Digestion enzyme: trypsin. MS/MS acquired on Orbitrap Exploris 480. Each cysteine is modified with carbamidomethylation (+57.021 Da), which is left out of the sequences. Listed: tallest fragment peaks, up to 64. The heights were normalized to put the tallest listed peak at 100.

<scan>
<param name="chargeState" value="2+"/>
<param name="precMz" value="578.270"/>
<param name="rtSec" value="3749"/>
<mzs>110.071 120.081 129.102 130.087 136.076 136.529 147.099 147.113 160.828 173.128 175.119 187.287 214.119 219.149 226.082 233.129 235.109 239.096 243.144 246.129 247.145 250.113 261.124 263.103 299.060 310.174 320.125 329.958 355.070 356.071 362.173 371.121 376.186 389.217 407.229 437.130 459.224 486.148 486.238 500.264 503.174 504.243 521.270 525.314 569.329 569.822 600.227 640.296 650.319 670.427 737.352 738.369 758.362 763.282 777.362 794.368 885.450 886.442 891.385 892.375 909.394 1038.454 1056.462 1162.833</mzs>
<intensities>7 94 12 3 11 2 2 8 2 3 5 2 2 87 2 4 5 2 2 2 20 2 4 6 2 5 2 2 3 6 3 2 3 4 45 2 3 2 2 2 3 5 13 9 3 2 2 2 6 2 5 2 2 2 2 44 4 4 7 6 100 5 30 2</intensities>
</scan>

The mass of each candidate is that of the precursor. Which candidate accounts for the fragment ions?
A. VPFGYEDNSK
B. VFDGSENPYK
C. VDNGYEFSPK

B, that is, VFDGSENPYK. Matched b and y fragment ions: 2 for A, 11 for B and 2 for C.

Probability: 99%
Assigned peaks:
909.394 → y8
120.081 → immonium F
219.149 → a2
407.229 → y3
794.368 → y7
1056.462 → y9
247.145 → b2
521.270 → y4
129.102 → y1-18
136.076 → immonium Y
147.113 → y1
891.385 → y8-18
892.375 → y8-17
263.103 → internal-FD
650.319 → y5
235.109 → internal-FD-28
737.352 → y6
1038.454 → y9-18
504.243 → y4-17
310.174 → y2
233.129 → internal-PY-28
261.124 → internal-PY
389.217 → y3-18
362.173 → b3
130.087 → y1-17
320.125 → internal-FDG